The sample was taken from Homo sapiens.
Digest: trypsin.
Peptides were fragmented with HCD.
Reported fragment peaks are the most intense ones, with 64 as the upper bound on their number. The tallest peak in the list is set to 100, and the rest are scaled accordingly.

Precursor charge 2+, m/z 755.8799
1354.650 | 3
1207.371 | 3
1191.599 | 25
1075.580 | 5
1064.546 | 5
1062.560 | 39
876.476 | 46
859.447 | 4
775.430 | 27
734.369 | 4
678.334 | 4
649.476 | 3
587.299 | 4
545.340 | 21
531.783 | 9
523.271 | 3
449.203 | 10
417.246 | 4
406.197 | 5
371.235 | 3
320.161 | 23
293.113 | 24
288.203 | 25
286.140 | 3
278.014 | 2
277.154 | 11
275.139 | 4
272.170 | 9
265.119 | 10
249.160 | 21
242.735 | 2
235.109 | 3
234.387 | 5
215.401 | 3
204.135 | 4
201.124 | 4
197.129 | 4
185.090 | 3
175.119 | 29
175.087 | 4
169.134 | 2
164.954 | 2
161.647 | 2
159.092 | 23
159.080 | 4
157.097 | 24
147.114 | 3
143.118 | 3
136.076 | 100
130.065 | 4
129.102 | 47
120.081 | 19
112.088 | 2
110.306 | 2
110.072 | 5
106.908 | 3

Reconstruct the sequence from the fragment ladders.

Since the precursor at m/z 755.8799 has charge 2+, its neutral mass is 1509.745 Da.

From the C-terminus, the y series, with water plus one proton (19.018) as its origin:
y1 175.119: +156.101 = R
y2 288.203: +113.084 = L/I
y3 417.246: +129.043 = E
y4 545.340: +128.094 = K
y6 775.430: +230.090 = tentatively E + T, or M + V, order unknown
y7 876.476: +101.046 = T
y8 1062.560: +186.084 = W
y9 1191.599: +129.039 = E
Last y -> MH+ (whole peptide): 319.15 = tentatively R + Y, order unknown

b series (read from the N-terminus; start 1.007, a proton):
b 157.097: +156.090 = tentatively R, or G + V, order unknown
b 320.161: +163.064 = Y
b 449.203: +129.042 = E

These steps get as far as [156.090 Da]YEWT[230.090 Da]KELR, leaving the gaps open. Mass does not tell L from I, so L stands for either.

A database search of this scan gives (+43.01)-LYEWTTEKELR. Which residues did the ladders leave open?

156.090 = (+43.01)-L (calculated 156.090)
230.090 = TE (calculated 230.090)
Its calculated mass is 1509.746 Da, and the precursor gives 1509.745.

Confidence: almost certain
Peak assignments:
  175.119 y1+
  288.203 y2+
  417.246 y3+
  545.340 y4+
  775.430 y6+
  876.476 y7+
  1062.560 y8+
  531.783 y8++
  1191.599 y9+
  157.097 b1+
  320.161 b2+
  449.203 b3+
  859.447 y7-NH3+
  523.271 y8-NH3++
  587.299 y9-H2O++
  129.102 a1+
  265.119 YE-CO internal
  293.113 YE internal
  112.088 imm. R-NH3
  136.076 imm. Y
  159.092 imm. W